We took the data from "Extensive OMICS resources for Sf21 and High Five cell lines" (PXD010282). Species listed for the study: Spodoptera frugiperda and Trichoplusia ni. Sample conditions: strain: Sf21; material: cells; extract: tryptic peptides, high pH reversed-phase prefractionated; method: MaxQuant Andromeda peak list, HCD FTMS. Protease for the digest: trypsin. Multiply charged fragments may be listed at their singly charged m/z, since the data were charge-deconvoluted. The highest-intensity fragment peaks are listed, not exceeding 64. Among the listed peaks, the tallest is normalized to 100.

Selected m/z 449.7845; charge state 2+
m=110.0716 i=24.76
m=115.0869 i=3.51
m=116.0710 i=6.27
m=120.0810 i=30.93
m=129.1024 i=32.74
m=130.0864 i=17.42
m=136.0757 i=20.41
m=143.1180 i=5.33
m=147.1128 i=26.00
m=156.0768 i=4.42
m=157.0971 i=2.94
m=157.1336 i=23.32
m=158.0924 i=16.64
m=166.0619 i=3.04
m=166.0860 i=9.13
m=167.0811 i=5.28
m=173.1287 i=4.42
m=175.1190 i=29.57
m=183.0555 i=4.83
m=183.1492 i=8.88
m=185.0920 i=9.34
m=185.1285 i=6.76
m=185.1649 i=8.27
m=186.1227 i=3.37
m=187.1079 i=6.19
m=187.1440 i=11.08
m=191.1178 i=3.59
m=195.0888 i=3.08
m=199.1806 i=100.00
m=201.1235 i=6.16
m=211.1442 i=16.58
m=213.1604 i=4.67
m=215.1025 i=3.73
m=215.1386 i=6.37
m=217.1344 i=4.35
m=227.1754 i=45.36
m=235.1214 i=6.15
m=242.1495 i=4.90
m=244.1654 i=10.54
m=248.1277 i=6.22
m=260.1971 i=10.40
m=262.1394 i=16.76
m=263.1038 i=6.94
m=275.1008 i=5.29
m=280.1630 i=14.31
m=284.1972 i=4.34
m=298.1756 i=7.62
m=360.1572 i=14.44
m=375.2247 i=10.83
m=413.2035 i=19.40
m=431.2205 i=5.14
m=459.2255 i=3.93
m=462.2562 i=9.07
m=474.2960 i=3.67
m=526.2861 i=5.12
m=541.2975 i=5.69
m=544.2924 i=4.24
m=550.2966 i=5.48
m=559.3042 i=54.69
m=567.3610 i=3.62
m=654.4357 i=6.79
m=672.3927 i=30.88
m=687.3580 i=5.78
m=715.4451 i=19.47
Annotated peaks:
147.1128 → y1+
262.1394 → y2+
375.2247 → y3+
462.2562 → y4+
559.3042 → y5+
672.3927 → y6+
227.1754 → b2+
129.1024 → y1-H2O+
130.0864 → y1-NH3+
541.2975 → y5-H2O+
199.1806 → a2+
157.0971 → internal PS-CO
167.0811 → internal PS-H2O
173.1287 → internal SL-CO
183.1492 → internal IP-CO
185.0920 → internal PS
201.1235 → internal SL
211.1442 → internal IP
280.1630 → internal IPS-H2O
298.1756 → internal IPS
413.2035 → internal PSLD
Rank 1: LIIPSLDK [99%]
Chemical formula: C42H75N9O12
Bonds covered: 6 of 7
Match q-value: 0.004
Taxon: Spodoptera frugiperda
Precursor neutral mass: 897.554 Da
Order not shown by the fragments: none